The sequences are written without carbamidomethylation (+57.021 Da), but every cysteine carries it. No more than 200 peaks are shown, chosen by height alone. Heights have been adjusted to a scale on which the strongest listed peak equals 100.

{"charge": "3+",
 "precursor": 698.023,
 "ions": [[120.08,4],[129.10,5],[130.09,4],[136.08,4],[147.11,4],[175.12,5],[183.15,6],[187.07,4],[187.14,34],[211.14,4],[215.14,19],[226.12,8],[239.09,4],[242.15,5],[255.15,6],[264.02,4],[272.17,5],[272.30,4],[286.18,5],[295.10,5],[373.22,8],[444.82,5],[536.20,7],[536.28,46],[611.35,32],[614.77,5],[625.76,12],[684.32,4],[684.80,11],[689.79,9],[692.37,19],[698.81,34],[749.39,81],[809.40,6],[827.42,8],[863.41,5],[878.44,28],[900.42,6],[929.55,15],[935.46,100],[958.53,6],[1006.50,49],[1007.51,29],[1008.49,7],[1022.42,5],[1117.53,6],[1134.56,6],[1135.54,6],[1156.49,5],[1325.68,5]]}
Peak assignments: 175.12 is y1+, 272.17 is y2+, 373.22 is y3+, 536.28 is y4+, 692.37 is y6+, 749.39 is y7+, 878.44 is y8+, 935.46 is y9+, 1006.50 is y10+, 1134.56 is y11+, 215.14 is b2+, 286.18 is b3+, 255.15 is y2-NH3+, 1117.53 is y11-NH3+, 611.35 is b6-H2O+, 827.42 is b8-H2O+, 1325.68 is b13-H2O+, 187.14 is a2+, 187.07 is int GE, 242.15 is int LQ, 136.08 is Y immonium
Putative IDs: {"TLAETLSELQAGEGGVYTPR": 0.99}
Calculated mass: 2091.0484 Da | Matched intensity: 67% | Neutral mass: 2091.047 Da

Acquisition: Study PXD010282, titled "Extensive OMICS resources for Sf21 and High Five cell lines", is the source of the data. Organisms in this study: Spodoptera frugiperda and Trichoplusia ni. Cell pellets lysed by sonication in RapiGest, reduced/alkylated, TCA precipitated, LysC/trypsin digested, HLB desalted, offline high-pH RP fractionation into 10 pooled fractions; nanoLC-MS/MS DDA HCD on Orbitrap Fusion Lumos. The protease here was trypsin. Fragment peaks have been charge-reduced to 1+ wherever their charge could be determined.